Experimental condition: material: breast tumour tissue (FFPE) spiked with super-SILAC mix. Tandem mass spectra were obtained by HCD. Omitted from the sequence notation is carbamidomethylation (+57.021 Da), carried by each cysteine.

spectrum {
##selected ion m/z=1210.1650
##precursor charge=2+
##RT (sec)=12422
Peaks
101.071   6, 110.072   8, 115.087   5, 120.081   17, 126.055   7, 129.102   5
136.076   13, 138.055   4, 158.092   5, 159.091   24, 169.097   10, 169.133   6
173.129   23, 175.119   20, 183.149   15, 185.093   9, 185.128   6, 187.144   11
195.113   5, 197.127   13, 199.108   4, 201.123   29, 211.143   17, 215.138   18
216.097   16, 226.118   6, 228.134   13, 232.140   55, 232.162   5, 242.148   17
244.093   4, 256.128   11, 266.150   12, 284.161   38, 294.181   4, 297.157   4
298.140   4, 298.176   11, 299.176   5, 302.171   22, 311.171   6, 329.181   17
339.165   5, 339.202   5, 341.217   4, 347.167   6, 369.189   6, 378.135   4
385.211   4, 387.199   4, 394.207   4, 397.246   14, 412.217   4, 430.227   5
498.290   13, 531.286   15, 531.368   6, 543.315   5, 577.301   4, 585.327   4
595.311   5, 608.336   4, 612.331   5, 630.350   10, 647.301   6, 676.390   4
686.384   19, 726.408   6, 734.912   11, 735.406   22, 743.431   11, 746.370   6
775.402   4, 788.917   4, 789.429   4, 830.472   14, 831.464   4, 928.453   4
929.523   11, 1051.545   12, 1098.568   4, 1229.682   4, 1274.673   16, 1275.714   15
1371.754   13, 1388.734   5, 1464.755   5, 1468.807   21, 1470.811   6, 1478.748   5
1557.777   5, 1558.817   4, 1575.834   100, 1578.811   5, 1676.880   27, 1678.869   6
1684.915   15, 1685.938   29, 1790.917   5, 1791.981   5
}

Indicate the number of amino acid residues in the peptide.
23 residues.

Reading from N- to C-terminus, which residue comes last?
Arginine, symbol R.

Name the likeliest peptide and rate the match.
SITLTNLTPGTEYVVSIVALN(+0.98)GR [very strong]

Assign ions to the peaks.
136.08: immonium Y, 158.09: y1-NH3, 173.13: a2, 175.12: y1, 201.12: b2, 232.14: y2, 256.13: int TPG, 284.16: b3-H2O, 302.17: b3, 311.17: int LTN-H2O, 329.18: int LTN, 347.17: y3, 397.25: b4-H2O, 430.23: int TLTN, 498.29: b5-H2O, 531.29: y5, 612.33: b6-H2O, 630.35: b6, 647.30: int PGTEYV, 726.41: b7-NH3, 743.43: b7, 830.47: y8, 1558.82: y15-NH3, 1575.83: y15, 1676.88: b16

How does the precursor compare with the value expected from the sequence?
The calculated m/z equals 1210.1576; accordingly, the error equals +6.1 ppm.

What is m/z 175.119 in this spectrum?
Peak m/z 175.119 -> y1: the last residue (R), charge 1+.

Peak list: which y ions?
y1, y2, y3, y5, y8 and y15.

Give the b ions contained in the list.
b2, b3, b6, b7 and b16.